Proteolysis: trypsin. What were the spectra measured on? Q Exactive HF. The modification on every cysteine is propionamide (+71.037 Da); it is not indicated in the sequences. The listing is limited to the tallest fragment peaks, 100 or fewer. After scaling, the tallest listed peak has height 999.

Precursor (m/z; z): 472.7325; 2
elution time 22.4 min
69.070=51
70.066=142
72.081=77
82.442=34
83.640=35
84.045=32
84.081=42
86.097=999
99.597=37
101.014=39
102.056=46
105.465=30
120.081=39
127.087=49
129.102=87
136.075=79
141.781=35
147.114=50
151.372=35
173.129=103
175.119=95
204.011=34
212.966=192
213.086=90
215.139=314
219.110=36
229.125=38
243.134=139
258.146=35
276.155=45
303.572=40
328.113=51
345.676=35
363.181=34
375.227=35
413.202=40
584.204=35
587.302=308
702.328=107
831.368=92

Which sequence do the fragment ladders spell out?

Charge 2+ and m/z 472.7325 put the neutral mass of the precursor at 943.450 Da.

We read the y series from the C-terminus, starting from water plus a proton (19.018):
y1 147.114: +128.096 = K
y2 276.155: +129.041 = E
y3 375.227: +99.072 = V
y5 587.302: +212.075 = tentatively D + P, order unknown
y6 702.328: +115.026 = D
y7 831.368: +129.040 = E
The last y ion falls 113.09 short of MH+, which corresponds to L/I

So far the sequence reads LED{212.075}VEK, with masses in place of the unread parts. Read L as L or I.

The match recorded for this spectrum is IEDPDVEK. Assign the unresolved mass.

- PD: calculated 212.080, observed 212.075
Total: 943.450 Da calculated, 943.450 Da from the precursor.

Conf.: very strong, 99%
Fragment ions: 147.11 (y1), 276.16 (y2), 375.23 (y3), 587.30 (y5), 702.33 (y6), 831.37 (y7), 243.13 (b2), 129.10 (y1-H2O), 258.15 (y2-H2O), 215.14 (a2), 213.09 (internal-DP), 328.11 (internal-DPD), 70.07 (Imm-P), 72.08 (Imm-V), 84.05 (Imm-E-H2O), 84.08 (Imm-K-NH3), 86.10 (Imm-L/I), 102.06 (Imm-E)